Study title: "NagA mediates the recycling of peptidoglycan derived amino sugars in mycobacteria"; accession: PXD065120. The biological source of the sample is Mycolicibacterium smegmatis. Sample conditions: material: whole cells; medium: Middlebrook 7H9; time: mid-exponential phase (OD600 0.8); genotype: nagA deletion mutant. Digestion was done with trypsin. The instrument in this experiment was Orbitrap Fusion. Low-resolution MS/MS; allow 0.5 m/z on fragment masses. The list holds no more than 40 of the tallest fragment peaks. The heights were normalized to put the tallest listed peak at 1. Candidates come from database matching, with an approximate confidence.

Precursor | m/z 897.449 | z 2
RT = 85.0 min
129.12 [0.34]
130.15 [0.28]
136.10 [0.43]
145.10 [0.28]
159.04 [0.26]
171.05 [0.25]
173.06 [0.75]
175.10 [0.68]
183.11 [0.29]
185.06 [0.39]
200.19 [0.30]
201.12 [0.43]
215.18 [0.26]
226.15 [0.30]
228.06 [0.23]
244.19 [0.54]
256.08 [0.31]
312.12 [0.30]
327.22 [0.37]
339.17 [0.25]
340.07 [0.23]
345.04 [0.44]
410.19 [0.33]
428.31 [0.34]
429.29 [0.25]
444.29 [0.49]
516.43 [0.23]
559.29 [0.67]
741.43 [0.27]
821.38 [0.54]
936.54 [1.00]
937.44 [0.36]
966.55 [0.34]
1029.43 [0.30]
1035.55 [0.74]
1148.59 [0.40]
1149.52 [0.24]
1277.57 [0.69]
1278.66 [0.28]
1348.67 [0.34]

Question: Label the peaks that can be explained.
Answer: {"y1 +R": 175.10, "y4 +VVA": 444.29, "y5 +D": 559.29, "y7 +FD": 821.38, "y8 +D": 936.54, "y9 +V": 1035.55, "y10 +L": 1148.59, "y11 +E": 1277.57, "y12 +A": 1348.67, "b2 +TA": 173.06, "b3 +A": 244.19, "y2-H2O": 228.06, "b3-H2O": 226.15, "b8-H2O": 741.43, "a2": 145.10, "y3-H2O or b4-H2O": 327.22, "b4 or y3": 345.04, "y8 iso1": 937.44, "y10 iso1": 1149.52, "y11 iso1": 1278.66}

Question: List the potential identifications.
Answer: TAATTAELVDFDDVVAR
Probability: 0.99

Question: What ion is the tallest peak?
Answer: The ion y8 gives the peak at m/z 936.54; it corresponds to the last 8 residues (DFDDVVAR), charge 1+.